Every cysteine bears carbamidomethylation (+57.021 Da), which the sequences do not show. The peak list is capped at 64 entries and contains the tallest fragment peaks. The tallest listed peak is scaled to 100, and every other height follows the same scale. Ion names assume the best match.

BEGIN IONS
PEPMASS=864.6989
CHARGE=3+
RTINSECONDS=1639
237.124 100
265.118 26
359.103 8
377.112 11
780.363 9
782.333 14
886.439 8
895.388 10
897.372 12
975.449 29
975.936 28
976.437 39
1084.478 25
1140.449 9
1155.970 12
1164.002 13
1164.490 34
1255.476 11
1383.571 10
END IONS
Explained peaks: 782.33 y6 | 897.37 y7 | 1140.45 y9 | 1255.48 y10 | 1383.57 y11 | 976.44 y16(2+) | 1084.48 y18(2+) | 1164.49 y19(2+) | 265.12 b2 | 1155.97 y19-NH3(2+) | 237.12 a2 | 359.10 internal-CSE-H2O | 377.11 internal-CSE
Candidate: TYCSEPEKVDKDNEDFQ[Deamidated]ESN[Deamidated]R
Assignment confidence: strong
Modified residues: deamidation on Q17 and deamidation on N20
Chemical formula: C106H158N28O46S
Calculated mass: 2591.0606 Da
Precursor mass error: +5.5 ppm
Intensity explained: 76%
Backbone bonds with an ion: 8 of 20
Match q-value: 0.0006
Taxon: Homo sapiens
Neutral mass: 2591.075 Da
Order not shown by the fragments: T1-Y2, S4-E5, P6-D10, N13-E14, F16-R21

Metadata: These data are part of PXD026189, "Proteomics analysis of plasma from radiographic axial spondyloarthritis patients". This sample is of Homo sapiens origin. Sample details: material: depleted plasma; treatment: adalimumab; clinical group: axial spondyloarthritis, responder. Proteins were subjected to digestion with trypsin. The peptides were measured on Q Exactive HF.